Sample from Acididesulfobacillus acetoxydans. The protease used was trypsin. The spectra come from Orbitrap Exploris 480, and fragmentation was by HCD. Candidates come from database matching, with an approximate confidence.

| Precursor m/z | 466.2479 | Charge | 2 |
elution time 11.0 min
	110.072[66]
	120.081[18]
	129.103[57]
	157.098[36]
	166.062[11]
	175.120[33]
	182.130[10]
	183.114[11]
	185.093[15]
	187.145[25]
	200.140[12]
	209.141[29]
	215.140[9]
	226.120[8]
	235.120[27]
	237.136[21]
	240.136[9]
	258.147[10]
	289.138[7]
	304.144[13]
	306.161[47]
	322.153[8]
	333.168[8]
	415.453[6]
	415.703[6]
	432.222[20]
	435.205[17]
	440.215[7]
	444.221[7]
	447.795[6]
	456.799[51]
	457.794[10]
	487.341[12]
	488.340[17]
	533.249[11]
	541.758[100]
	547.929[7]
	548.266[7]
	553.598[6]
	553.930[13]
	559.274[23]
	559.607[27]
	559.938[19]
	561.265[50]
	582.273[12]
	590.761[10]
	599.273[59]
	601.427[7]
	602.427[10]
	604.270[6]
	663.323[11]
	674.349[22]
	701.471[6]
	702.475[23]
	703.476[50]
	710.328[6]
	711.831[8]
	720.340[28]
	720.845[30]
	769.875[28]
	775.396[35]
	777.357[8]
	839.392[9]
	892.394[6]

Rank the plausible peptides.
  GVTLEGREA, probability 0.99

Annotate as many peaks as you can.
- 129.103: a2
- 157.098: b2
- 240.136: b3-H2O
- 258.147: b3
- 432.222: y4
- 561.265: y5
- 674.349: y6
- 775.396: y7
Further peaks fit a co-eluting peptide: SPHVNKDSREQFEMR (4+), giving y1 175.120, b2 185.093, y2 306.161, b3 322.153, y3 435.205, y4 582.273, y5 710.328